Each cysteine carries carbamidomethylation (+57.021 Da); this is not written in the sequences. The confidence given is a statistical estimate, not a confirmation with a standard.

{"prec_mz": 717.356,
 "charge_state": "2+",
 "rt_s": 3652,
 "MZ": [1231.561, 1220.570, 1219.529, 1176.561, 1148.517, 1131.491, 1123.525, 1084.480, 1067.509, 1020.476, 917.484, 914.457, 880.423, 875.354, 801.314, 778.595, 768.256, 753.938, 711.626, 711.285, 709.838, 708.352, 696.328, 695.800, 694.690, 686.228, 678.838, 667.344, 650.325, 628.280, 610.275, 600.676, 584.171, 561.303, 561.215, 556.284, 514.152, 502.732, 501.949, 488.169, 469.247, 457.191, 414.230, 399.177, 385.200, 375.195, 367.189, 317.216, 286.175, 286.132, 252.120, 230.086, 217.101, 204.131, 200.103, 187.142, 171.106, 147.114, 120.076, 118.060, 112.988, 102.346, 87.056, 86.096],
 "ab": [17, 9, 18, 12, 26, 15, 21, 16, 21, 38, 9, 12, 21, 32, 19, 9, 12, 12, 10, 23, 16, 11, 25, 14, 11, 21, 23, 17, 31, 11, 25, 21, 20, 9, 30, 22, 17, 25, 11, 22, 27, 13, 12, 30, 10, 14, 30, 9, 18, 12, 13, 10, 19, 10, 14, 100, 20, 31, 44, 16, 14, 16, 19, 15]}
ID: TIAQFVQQEYGK with a sodium ion in place of a proton (+21.982 Da); the site is not settled
Probability: 90%
Fragment annotation: a(2) = 187.142; y(8) = 1020.476; y(1) = 147.114; y(9) = 1148.517; b(9) = 1067.509; b(3) = 286.175; y(9)-NH3 = 1131.491; Imm-L/I = 86.096; b(4) = 414.230; precursor-H2O(2+) = 708.352; y(5)-H2O = 628.280; y(2) = 204.131; b(5) = 561.303

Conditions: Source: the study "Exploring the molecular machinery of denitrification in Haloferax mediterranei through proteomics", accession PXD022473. Origin (species): Haloferax mediterranei ATCC 33500. Sample details: strain: R-4 (ATCC 33500); material: membrane fraction (detergent micelles); genotype: wild type; treatment: anaerobic with 50 mM nitrate (denitrifying); time: 6 days anaerobic incubation; medium: 20% salt water with 0.5% yeast extract; extract: Triton X-100 solubilised membrane proteins; method: reversed-phase peptide LC, positive ESI QTOF, Auto MS/MS. Cleavage enzyme: trypsin. Fragmented using CID.